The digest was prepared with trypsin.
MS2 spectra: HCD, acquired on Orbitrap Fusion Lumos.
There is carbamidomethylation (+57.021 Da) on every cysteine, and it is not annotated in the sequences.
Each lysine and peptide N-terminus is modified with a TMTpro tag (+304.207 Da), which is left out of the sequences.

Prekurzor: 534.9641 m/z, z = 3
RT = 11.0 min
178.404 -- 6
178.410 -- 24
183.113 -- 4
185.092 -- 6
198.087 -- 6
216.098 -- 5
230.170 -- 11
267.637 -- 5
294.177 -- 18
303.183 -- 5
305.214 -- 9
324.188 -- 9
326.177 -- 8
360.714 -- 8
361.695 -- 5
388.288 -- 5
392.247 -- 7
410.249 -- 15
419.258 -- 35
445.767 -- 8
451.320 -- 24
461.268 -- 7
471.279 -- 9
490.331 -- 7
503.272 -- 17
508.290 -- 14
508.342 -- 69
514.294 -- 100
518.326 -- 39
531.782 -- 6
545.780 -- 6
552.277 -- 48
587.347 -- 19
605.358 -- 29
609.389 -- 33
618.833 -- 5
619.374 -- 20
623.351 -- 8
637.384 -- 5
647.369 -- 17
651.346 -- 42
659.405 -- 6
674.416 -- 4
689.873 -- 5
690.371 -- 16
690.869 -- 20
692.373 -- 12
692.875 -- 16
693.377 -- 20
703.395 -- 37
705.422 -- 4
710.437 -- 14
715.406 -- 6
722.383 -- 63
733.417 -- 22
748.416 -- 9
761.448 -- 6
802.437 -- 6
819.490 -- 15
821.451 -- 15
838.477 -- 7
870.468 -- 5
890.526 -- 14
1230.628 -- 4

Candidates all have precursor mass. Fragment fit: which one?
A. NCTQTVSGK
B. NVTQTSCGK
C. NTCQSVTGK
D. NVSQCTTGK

Candidate D: NVSQCTTGK. b and y ions with a match: 3 for A, 5 for B, 4 for C and 9 for D.

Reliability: high
Marked peaks: 305.214 is intact tag | 419.258 is b1 | 451.320 is y1 | 490.331 is a2 | 508.342 is y2 | 518.326 is b2 | 587.347 is b3-H2O | 605.358 is b3 | 609.389 is y3 | 705.422 is a4 | 710.437 is y4 | 715.406 is b4-H2O | 733.417 is b4 | 870.468 is y5